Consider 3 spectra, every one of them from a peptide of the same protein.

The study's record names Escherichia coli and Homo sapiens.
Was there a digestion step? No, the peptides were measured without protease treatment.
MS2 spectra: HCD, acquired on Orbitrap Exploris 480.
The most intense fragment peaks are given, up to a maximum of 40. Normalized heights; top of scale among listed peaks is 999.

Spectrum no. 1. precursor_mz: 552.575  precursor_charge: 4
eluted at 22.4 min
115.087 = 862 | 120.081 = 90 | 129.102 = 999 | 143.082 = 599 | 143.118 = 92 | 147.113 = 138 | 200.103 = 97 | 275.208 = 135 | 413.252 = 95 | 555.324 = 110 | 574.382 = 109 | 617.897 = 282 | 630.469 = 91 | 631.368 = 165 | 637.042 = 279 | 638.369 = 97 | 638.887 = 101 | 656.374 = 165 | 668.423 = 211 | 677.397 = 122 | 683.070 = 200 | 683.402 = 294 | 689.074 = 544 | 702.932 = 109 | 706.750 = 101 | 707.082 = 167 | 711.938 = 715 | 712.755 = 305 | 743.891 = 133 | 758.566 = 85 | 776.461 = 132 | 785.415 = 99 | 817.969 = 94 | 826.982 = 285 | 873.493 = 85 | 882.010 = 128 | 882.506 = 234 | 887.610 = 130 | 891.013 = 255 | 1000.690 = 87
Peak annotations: 147.11 is y1+ | 275.21 is y2+ | 630.47 is y5+ | 758.57 is y6+ | 887.61 is y7+ | 1000.69 is y8+ | 574.38 is y9++ | 617.90 is y10++ | 668.42 is y11++ | 711.94 is y12++ | 776.46 is y13++ | 826.98 is y14++ | 891.01 is y15++ | 637.04 is y16+++ | 689.07 is y18+++ | 712.76 is y19+++ | 143.08 is b2+ | 200.10 is b3+ | 555.32 is b6+ | 656.37 is b7+ | 785.42 is b8+ | 129.10 is y1-H2O+ | 702.93 is y12-H2O++ | 882.01 is y15-H2O++ | 882.51 is y15-NH3++ | 115.09 is a2+ | 413.25 is int. GVKQ | 120.08 is immonium F
ID: AAGVKQTESTSFLEKKVKKK (0.99)

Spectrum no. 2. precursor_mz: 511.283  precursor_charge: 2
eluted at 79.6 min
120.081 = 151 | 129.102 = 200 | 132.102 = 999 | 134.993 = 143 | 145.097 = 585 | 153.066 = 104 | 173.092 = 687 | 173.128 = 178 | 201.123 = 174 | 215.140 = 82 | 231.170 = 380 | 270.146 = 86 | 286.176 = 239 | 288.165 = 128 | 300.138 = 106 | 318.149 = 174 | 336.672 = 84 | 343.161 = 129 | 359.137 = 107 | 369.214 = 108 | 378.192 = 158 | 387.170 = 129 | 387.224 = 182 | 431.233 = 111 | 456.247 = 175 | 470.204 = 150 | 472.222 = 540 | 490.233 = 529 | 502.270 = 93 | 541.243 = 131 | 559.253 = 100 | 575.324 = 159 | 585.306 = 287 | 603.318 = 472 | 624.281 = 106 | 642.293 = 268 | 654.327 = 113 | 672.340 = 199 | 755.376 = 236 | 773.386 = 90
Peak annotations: 132.10 is y1+ | 231.17 is y2+ | 173.09 is b2+ | 286.18 is b3+ | 387.22 is b4+ | 490.23 is b5+ | 603.32 is b6+ | 369.21 is b4-H2O+ | 472.22 is b5-H2O+ | 585.31 is b6-H2O+ | 672.34 is b7-H2O+ | 773.39 is b8-H2O+ | 145.10 is a2+ | 575.32 is a6+ | 173.13 is int. LS-CO | 201.12 is int. LS | 215.14 is int. IT | 300.14 is int. ITC-H2O | 318.15 is int. ITC | 431.23 is int. ITCL
ID: TAITCLSTVL (0.99)

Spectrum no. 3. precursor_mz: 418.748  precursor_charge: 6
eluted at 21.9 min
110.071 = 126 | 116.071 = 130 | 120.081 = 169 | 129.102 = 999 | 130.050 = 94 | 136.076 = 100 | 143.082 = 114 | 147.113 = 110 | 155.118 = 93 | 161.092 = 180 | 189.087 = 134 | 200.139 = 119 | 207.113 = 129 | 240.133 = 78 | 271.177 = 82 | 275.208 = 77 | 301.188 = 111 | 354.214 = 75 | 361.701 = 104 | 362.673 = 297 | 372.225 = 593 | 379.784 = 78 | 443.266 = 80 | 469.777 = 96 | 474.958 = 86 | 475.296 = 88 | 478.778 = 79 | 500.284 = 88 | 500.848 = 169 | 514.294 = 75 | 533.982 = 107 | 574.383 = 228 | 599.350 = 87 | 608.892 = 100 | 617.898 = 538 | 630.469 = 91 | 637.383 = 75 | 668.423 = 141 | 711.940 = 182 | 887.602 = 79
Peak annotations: 147.11 is y1+ | 275.21 is y2+ | 630.47 is y5+ | 379.78 is y6++ | 887.60 is y7+ | 500.85 is y8++ | 574.38 is y9++ | 617.90 is y10++ | 668.42 is y11++ | 711.94 is y12++ | 474.96 is y12+++ | 200.14 is b2+ | 301.19 is b3+ | 372.23 is b4+ | 443.27 is b5+ | 500.28 is b6+ | 599.35 is b7+ | 478.78 is b10++ | 129.10 is y1-H2O+ | 608.89 is y10-H2O++ | 354.21 is b4-H2O+ | 469.78 is b10-H2O++ | 143.08 is int. AA | 161.09 is int. ST-CO | 189.09 is int. ST | 120.08 is immonium F | 475.30 is y12+++ M+1
ID: KATAAGVKQTESTSFLEKKVKKK (0.99)

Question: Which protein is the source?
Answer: Proteasome subunit alpha type-6 (PSMA6, P60900, Homo sapiens).

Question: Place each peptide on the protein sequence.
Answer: KATAAGVKQTESTSFLEKKVKKK (164-186), AAGVKQTESTSFLEKKVKKK (167-186), TAITCLSTVL (197-206).

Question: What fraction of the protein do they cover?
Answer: 13% coverage, from 33 of 246 residues.